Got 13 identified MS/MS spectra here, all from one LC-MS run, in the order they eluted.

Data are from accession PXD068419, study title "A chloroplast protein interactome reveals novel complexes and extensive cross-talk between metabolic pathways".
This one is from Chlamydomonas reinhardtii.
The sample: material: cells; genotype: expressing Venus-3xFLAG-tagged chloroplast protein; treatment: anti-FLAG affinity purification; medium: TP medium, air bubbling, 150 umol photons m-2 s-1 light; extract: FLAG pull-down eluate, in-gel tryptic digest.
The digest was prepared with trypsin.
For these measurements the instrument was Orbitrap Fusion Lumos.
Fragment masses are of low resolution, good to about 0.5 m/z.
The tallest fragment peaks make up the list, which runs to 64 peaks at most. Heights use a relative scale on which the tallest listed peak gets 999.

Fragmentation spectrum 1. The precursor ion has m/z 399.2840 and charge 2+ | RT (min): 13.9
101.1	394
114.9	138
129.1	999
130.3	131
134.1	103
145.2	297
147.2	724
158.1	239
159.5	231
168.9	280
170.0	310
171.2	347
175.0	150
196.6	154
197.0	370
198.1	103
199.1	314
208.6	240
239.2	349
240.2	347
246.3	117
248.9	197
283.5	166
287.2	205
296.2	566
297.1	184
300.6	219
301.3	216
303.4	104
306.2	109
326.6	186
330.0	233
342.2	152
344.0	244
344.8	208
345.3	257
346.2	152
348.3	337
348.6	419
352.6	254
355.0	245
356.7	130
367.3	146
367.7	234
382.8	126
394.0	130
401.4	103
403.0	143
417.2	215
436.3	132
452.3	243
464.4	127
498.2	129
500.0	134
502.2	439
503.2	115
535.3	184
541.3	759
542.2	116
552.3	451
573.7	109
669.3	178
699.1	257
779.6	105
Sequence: KKPVVVK
Probability: 95%
Could also be: nothing close
PTMs: none
Calculated monoisotopic mass: 796.5535 Da
Source protein: 60S ribosomal protein L7a (CHLRE_12g529651v5, A0A2K3D4Q4)
Measured neutral mass: 796.553 Da
Peak assignments: 147.2 -> y_1, 246.3 -> y_2, 345.3 -> y_3, 541.3 -> y_5, 669.3 -> y_6, 552.3 -> b_5, 129.1 -> y_1-H2O, 239.2 -> b_2-H2O, 436.3 -> b_4-NH3, 535.3 -> b_5-NH3, 101.1 -> a_1, 542.2 -> y_5 isotope

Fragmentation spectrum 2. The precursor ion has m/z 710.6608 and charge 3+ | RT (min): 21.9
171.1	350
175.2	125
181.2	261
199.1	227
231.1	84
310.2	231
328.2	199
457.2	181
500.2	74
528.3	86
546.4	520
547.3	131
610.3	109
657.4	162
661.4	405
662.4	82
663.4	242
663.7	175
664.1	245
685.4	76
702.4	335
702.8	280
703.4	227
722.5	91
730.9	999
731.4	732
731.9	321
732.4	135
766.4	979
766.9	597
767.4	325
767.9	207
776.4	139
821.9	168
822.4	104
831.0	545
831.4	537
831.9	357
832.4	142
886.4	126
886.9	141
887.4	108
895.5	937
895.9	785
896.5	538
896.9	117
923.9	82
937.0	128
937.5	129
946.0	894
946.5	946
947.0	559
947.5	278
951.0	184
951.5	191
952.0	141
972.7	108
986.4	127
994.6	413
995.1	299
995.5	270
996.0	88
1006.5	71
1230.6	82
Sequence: AAPTEEAGPSGRTEDDTAQAR
Probability: 99%
Could also be: nothing close
PTMs: none
Calculated monoisotopic mass: 2128.9621 Da
Source protein: Uncharacterized protein (CHLRE_08g368500v5, A8J450)
Measured neutral mass: 2128.961 Da
Peak assignments: 175.2 -> y_1, 546.4 -> y_5, 661.4 -> y_6, 776.4 -> y_7, 1006.5 -> y_9, 610.3 -> y_11++, 702.4 -> y_13++, 730.9 -> y_14++, 766.4 -> y_15++, 831.0 -> y_16++, 895.5 -> y_17++, 946.0 -> y_18++, 994.6 -> y_19++, 663.4 -> y_19+++, 528.3 -> y_5-H2O, 821.9 -> y_16-H2O++, 886.4 -> y_17-H2O++, 937.0 -> y_18-H2O++, 547.3 -> y_5 isotope, 662.4 -> y_6 isotope

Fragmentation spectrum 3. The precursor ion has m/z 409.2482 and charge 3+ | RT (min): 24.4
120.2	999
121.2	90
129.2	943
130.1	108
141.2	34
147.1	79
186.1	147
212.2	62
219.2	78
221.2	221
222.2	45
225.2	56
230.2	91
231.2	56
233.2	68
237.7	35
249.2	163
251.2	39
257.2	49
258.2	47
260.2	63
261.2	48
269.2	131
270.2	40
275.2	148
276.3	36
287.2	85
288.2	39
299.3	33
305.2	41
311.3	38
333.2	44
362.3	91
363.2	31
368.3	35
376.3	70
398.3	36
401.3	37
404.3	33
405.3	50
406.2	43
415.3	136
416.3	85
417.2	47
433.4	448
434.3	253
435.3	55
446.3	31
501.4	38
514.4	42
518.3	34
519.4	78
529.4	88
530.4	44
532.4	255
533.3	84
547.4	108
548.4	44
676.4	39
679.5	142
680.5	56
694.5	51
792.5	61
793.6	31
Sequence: GKTFLFVGTKK
Probability: 99%
Could also be: nothing close
PTMs: none
Calculated monoisotopic mass: 1224.7230 Da
Measured neutral mass: 1224.723 Da
Peak assignments: 147.1 -> y_1, 275.2 -> y_2, 376.3 -> y_3, 433.4 -> y_4, 532.4 -> y_5, 679.5 -> y_6, 792.5 -> y_7, 186.1 -> b_2, 287.2 -> b_3, 547.4 -> b_5, 694.5 -> b_6, 129.2 -> y_1-H2O, 257.2 -> y_2-H2O, 415.3 -> y_4-H2O, 269.2 -> b_3-H2O, 529.4 -> b_5-H2O, 676.4 -> b_6-H2O, 120.2 -> imm. F, 533.3 -> y_5 isotope, 548.4 -> b_5 isotope, 680.5 -> y_6 isotope

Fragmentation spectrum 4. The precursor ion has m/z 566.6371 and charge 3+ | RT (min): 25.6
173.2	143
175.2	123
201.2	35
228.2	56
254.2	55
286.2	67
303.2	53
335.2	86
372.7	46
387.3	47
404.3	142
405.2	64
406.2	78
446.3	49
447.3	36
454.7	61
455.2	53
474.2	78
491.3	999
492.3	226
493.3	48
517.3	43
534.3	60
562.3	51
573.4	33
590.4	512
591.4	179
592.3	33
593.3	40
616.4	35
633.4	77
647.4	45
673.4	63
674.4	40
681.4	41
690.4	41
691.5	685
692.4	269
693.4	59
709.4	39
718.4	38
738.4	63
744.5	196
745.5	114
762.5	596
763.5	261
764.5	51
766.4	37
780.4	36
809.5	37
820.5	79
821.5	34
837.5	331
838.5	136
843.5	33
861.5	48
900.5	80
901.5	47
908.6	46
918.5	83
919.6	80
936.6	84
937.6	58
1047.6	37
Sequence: VKNGYAFGVATVSTQR
Probability: 99%
Could also be: nothing close
PTMs: none
Calculated monoisotopic mass: 1696.8897 Da
Measured neutral mass: 1696.889 Da
Peak assignments: 175.2 -> y_1, 303.2 -> y_2, 404.3 -> y_3, 491.3 -> y_4, 590.4 -> y_5, 691.5 -> y_6, 762.5 -> y_7, 861.5 -> y_8, 918.5 -> y_9, 228.2 -> b_2, 562.3 -> b_5, 633.4 -> b_6, 780.4 -> b_7, 837.5 -> b_8, 936.6 -> b_9, 286.2 -> y_2-NH3, 387.3 -> y_3-NH3, 474.2 -> y_4-NH3, 573.4 -> y_5-NH3, 673.4 -> y_6-H2O, 744.5 -> y_7-H2O, 843.5 -> y_8-H2O, 900.5 -> y_9-H2O, 1047.6 -> y_10-H2O, 616.4 -> b_6-NH3, 820.5 -> b_8-NH3, 492.3 -> y_4 isotope, 591.4 -> y_5 isotope, 692.4 -> y_6 isotope, 745.5 -> y_7-H2O isotope, 763.5 -> y_7 isotope, 821.5 -> b_8-NH3 isotope, 838.5 -> b_8 isotope, 937.6 -> b_9 isotope

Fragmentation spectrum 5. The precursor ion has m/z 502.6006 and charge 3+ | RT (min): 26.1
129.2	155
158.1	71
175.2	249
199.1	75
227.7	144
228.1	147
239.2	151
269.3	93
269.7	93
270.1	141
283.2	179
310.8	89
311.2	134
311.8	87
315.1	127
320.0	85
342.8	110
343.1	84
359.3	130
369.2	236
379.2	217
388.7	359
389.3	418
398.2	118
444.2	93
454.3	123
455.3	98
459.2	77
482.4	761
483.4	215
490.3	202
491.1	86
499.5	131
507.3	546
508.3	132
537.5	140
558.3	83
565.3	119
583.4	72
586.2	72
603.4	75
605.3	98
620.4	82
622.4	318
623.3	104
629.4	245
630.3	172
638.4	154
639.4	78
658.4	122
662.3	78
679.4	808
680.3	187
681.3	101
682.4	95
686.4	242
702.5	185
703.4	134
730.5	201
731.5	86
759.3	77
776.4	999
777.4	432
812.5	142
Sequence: VRLLM(ox)TPGDQGFR
Probability: 99%
Could also be: nothing close
PTMs: oxidation on M5
Calculated monoisotopic mass: 1504.7820 Da
Source protein: 40S ribosomal protein S6 (CHLRE_09g400650v5, A8J1G8)
Measured neutral mass: 1504.780 Da
Peak assignments: 175.2 -> y_1, 379.2 -> y_3, 507.3 -> y_4, 622.4 -> y_5, 679.4 -> y_6, 776.4 -> y_7, 388.7 -> y_7++, 369.2 -> b_3, 482.4 -> b_4, 629.4 -> b_5, 730.5 -> b_6, 158.1 -> y_1-NH3, 490.3 -> y_4-NH3, 605.3 -> y_5-NH3, 662.3 -> y_6-NH3, 759.3 -> y_7-NH3, 239.2 -> b_2-NH3, 483.4 -> b_4 isotope, 491.1 -> y_4-NH3 isotope, 508.3 -> y_4 isotope, 623.3 -> y_5 isotope, 680.3 -> y_6 isotope, 731.5 -> b_6 isotope, 777.4 -> y_7 isotope

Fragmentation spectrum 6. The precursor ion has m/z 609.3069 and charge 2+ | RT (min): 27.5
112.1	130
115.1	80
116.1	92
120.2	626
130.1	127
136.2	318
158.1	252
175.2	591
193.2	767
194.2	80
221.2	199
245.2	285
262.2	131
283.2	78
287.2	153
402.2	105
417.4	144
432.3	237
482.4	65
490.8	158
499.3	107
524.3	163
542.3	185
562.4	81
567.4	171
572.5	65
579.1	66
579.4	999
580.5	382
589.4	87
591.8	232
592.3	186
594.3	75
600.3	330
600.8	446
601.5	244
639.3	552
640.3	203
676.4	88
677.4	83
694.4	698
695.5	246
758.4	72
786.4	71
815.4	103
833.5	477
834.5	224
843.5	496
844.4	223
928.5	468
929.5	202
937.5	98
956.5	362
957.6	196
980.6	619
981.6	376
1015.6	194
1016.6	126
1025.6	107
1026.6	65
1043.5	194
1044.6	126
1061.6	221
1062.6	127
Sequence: GYFRDFGLSR
Probability: 99%
Could also be: nothing close
PTMs: none
Calculated monoisotopic mass: 1216.5989 Da
Source protein: Small ribosomal subunit protein uS14c (rps14, Q9GGE2)
Measured neutral mass: 1216.599 Da
Peak assignments: 175.2 -> y_1, 262.2 -> y_2, 432.3 -> y_4, 579.4 -> y_5, 694.4 -> y_6, 499.3 -> y_8++, 221.2 -> b_2, 524.3 -> b_4, 639.3 -> b_5, 786.4 -> b_6, 843.5 -> b_7, 956.5 -> b_8, 1043.5 -> b_9, 158.1 -> y_1-NH3, 245.2 -> y_2-NH3, 562.4 -> y_5-NH3, 676.4 -> y_6-H2O, 980.6 -> y_8-NH3, 1025.6 -> b_9-H2O, 193.2 -> a_2, 758.4 -> a_6, 815.4 -> a_7, 1015.6 -> a_9, 600.3 -> p-H2O++, 120.2 -> imm. F, 136.2 -> imm. Y, 580.5 -> y_5 isotope, 640.3 -> b_5 isotope, 695.5 -> y_6 isotope, 844.4 -> b_7 isotope, 957.6 -> b_8 isotope, 981.6 -> y_8-NH3 isotope, 1044.6 -> b_9 isotope

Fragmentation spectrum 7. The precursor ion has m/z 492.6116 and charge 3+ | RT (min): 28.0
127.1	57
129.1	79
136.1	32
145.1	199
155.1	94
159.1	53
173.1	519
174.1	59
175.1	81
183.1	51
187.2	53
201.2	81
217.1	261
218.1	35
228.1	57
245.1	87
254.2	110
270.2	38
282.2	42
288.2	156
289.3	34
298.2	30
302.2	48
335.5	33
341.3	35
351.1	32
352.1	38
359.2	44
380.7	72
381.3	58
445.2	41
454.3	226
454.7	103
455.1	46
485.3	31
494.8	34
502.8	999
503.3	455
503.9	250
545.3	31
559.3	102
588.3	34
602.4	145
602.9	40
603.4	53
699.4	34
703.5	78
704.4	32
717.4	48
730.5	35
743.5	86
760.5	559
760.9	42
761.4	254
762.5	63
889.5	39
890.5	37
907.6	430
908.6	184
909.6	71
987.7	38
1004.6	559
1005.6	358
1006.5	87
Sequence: ATVSLPFGTGKELR
Probability: 99%
Could also be: nothing close
PTMs: none
Calculated monoisotopic mass: 1474.8144 Da
Source protein: Ribosomal protein (CHLRE_02g088900v5, A8I8Z4)
Measured neutral mass: 1474.813 Da
Peak assignments: 175.1 -> y_1, 288.2 -> y_2, 545.3 -> y_4, 602.4 -> y_5, 703.5 -> y_6, 760.5 -> y_7, 380.7 -> y_7++, 907.6 -> y_8, 454.7 -> y_8++, 1004.6 -> y_9, 502.8 -> y_9++, 559.3 -> y_10++, 602.9 -> y_11++, 173.1 -> b_2, 359.2 -> b_4, 270.2 -> y_2-H2O, 743.5 -> y_7-NH3, 889.5 -> y_8-H2O, 155.1 -> b_2-H2O, 254.2 -> b_3-H2O, 145.1 -> a_2, 704.4 -> y_6 isotope, 908.6 -> y_8 isotope, 1005.6 -> y_9 isotope

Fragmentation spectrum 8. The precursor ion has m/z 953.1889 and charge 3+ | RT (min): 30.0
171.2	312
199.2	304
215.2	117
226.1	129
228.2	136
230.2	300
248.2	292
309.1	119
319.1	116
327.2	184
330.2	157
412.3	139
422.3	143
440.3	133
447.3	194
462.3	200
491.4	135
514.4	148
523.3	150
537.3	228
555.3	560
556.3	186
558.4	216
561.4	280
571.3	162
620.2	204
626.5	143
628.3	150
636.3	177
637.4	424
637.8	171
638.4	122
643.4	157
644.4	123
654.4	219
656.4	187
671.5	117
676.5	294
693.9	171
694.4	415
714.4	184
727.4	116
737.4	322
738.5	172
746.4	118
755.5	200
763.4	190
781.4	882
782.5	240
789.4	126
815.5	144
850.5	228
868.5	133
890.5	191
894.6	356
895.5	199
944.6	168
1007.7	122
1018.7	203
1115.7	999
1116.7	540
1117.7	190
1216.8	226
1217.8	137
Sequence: VVTKTNATETNNLAALTPGATLDVTITK
Probability: 99%
Could also be: nothing close
PTMs: none
Calculated monoisotopic mass: 2856.5444 Da
Measured neutral mass: 2856.545 Da
Peak assignments: 248.2 -> y_2, 462.3 -> y_4, 561.4 -> y_5, 676.5 -> y_6, 789.4 -> y_7, 890.5 -> y_8, 1018.7 -> y_10, 1115.7 -> y_11, 558.4 -> y_11++, 1216.8 -> y_12, 199.2 -> b_2, 643.4 -> b_6, 714.4 -> b_7, 815.5 -> b_8, 944.6 -> b_9, 637.4 -> b_12++, 693.9 -> b_13++, 230.2 -> y_2-H2O, 171.2 -> a_2, 1116.7 -> y_11 isotope, 1217.8 -> y_12 isotope

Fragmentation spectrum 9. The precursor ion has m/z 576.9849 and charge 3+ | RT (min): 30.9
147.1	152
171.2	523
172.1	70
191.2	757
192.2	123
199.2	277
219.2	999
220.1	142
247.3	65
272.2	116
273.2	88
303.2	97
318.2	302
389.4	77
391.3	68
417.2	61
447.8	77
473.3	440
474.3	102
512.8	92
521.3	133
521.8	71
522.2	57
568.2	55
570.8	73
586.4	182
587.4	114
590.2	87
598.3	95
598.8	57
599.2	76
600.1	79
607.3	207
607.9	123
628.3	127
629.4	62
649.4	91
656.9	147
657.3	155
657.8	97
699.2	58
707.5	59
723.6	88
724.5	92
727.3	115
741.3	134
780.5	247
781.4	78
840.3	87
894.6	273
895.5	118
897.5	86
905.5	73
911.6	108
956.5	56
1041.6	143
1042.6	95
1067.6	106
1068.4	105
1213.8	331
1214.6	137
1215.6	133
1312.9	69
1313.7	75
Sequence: AFVVVGDFNGHIGLGVK
Probability: 99%
Could also be: nothing close
PTMs: none
Calculated monoisotopic mass: 1727.9359 Da
Source protein: Small ribosomal subunit protein uS5 (CHLRE_01g039250v5, A0A2K3E794)
Measured neutral mass: 1727.933 Da
Peak assignments: 147.1 -> y_1, 303.2 -> y_3, 473.3 -> y_5, 586.4 -> y_6, 723.6 -> y_7, 780.5 -> y_8, 894.6 -> y_9, 447.8 -> y_9++, 1041.6 -> y_10, 521.3 -> y_10++, 1213.8 -> y_12, 607.3 -> y_12++, 1312.9 -> y_13, 656.9 -> y_13++, 219.2 -> b_2, 318.2 -> b_3, 417.2 -> b_4, 1313.7 -> b_13, 191.2 -> a_2, 389.4 -> a_4, 474.3 -> y_5 isotope, 781.4 -> y_8 isotope, 895.5 -> y_9 isotope, 1042.6 -> y_10 isotope, 1214.6 -> y_12 isotope

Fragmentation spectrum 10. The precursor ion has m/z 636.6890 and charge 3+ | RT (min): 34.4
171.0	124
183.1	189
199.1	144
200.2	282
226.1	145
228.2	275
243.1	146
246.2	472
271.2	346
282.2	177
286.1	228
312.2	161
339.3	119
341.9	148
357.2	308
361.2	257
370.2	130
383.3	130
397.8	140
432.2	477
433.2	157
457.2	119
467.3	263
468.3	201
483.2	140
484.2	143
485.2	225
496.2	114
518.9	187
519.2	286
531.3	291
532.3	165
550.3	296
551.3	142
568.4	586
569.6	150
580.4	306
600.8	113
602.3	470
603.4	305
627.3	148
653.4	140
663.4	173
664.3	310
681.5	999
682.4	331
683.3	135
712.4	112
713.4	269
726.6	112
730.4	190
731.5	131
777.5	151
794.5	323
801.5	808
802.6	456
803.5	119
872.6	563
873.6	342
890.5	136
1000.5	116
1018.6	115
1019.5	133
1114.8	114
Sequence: TPLAGQLLNQAAQAVADVK
Probability: 99%
Could also be: nothing close
PTMs: none
Calculated monoisotopic mass: 1907.0476 Da
Source protein: Actin-related protein (CHLRE_06g249300v5, A0A2K3DLW2)
Measured neutral mass: 1907.045 Da
Peak assignments: 246.2 -> y_2, 361.2 -> y_3, 432.2 -> y_4, 531.3 -> y_5, 602.3 -> y_6, 730.4 -> y_7, 801.5 -> y_8, 872.6 -> y_9, 1000.5 -> y_10, 199.1 -> b_2, 312.2 -> b_3, 383.3 -> b_4, 568.4 -> b_6, 681.5 -> b_7, 794.5 -> b_8, 518.9 -> b_10++, 228.2 -> y_2-H2O, 712.4 -> y_7-H2O, 713.4 -> y_7-NH3, 550.3 -> b_6-H2O, 663.4 -> b_7-H2O, 664.3 -> b_7-NH3, 777.5 -> b_8-NH3, 1018.6 -> b_10-H2O, 653.4 -> a_7, 433.2 -> y_4 isotope, 682.4 -> b_7 isotope, 802.6 -> y_8 isotope, 873.6 -> y_9 isotope

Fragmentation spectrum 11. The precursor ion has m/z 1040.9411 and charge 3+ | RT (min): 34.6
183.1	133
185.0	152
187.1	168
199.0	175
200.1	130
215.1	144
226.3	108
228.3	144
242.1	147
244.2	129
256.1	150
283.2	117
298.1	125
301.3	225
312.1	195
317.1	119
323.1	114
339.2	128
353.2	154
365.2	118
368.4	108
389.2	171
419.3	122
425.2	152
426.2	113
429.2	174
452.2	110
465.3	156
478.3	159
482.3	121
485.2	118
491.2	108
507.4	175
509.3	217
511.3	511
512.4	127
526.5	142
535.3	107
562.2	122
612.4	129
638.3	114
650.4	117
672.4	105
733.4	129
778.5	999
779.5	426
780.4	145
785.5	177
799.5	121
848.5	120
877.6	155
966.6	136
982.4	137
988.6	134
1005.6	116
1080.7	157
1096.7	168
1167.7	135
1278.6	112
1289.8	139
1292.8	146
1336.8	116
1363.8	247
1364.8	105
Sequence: LAGTAGKGEPTIAPVPGTTLGLLQVPGLPLGPK
Probability: 90%
Could also be: nothing close
PTMs: none
Calculated monoisotopic mass: 3119.7958 Da
Source protein: Uncharacterized protein (CHLRE_07g315400v5, A8I699)
Measured neutral mass: 3119.801 Da
Peak assignments: 244.2 -> y_2, 301.3 -> y_3, 511.3 -> y_5, 778.5 -> y_8, 877.6 -> y_9, 1005.6 -> y_10, 242.1 -> b_3, 785.5 -> b_9, 1096.7 -> b_12, 1167.7 -> b_13, 1363.8 -> b_15, 988.6 -> y_10-NH3, 966.6 -> b_11-NH3, 512.4 -> y_5 isotope, 779.5 -> y_8 isotope, 1364.8 -> b_15 isotope

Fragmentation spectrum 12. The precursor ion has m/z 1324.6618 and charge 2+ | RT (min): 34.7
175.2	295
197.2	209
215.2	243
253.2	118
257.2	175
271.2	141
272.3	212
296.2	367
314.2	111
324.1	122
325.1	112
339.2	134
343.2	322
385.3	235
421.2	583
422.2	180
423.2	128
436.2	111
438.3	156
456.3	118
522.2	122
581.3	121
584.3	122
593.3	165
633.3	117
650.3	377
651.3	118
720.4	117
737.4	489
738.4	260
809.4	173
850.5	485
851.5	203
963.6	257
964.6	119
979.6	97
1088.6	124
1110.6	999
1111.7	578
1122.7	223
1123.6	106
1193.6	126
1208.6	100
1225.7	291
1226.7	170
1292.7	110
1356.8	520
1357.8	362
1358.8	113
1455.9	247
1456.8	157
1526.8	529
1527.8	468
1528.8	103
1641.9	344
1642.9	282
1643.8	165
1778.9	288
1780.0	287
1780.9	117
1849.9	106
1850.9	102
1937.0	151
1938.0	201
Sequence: ITVAAQQSAHDAVMDFILSGGDFVR
Probability: 99%
Could also be: nothing close
PTMs: none
Calculated monoisotopic mass: 2647.3064 Da
Measured neutral mass: 2647.309 Da
Peak assignments: 175.2 -> y_1, 421.2 -> y_3, 593.3 -> y_5, 650.3 -> y_6, 737.4 -> y_7, 850.5 -> y_8, 963.6 -> y_9, 1110.6 -> y_10, 1225.7 -> y_11, 1356.8 -> y_12, 1455.9 -> y_13, 1526.8 -> y_14, 1641.9 -> y_15, 1778.9 -> y_16, 1849.9 -> y_17, 1937.0 -> y_18, 215.2 -> b_2, 314.2 -> b_3, 385.3 -> b_4, 456.3 -> b_5, 584.3 -> b_6, 1122.7 -> b_11, 1193.6 -> b_12, 1292.7 -> b_13, 257.2 -> y_2-NH3, 633.3 -> y_6-NH3, 720.4 -> y_7-NH3, 197.2 -> b_2-H2O, 296.2 -> b_3-H2O, 438.3 -> b_5-H2O, 979.6 -> a_10, 1208.6 -> y_11-NH3 or y_23-H2O++, 422.2 -> y_3 isotope, 651.3 -> y_6 isotope, 738.4 -> y_7 isotope, 851.5 -> y_8 isotope, 964.6 -> y_9 isotope, 1111.7 -> y_10 isotope, 1123.6 -> b_11 isotope, 1226.7 -> y_11 isotope, 1357.8 -> y_12 isotope, 1456.8 -> y_13 isotope, 1527.8 -> y_14 isotope, 1642.9 -> y_15 isotope, 1780.0 -> y_16 isotope, 1850.9 -> y_17 isotope, 1938.0 -> y_18 isotope

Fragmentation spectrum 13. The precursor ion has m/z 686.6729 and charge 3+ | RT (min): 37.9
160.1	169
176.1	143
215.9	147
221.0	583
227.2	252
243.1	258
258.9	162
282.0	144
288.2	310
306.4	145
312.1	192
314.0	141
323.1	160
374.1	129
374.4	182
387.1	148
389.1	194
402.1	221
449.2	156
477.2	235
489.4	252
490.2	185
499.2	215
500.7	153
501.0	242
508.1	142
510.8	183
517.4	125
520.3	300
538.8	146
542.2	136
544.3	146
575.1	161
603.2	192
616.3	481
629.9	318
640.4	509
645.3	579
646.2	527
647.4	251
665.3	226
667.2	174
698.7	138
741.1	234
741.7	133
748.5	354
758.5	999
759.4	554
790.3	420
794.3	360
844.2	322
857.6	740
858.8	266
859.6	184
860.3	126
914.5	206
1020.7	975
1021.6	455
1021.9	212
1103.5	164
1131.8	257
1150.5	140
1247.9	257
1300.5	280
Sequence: TFEEASFPEYVLEEVLR
Probability: 99%
Could also be: nothing close
PTMs: none
Calculated monoisotopic mass: 2056.9993 Da
Source protein: RNA helicase (CHLRE_01g028200v5, A0A2K3E6J3)
Measured neutral mass: 2056.997 Da
Peak assignments: 288.2 -> y_2, 387.1 -> y_3, 258.9 -> y_4++, 645.3 -> y_5, 758.5 -> y_6, 857.6 -> y_7, 1020.7 -> y_8, 741.1 -> y_12++, 665.3 -> b_6, 1300.5 -> b_11, 794.3 -> b_7-H2O, 221.0 -> a_2, 510.8 -> y_8++ or b_9-H2O++, 759.4 -> y_6 isotope, 1021.6 -> y_8 isotope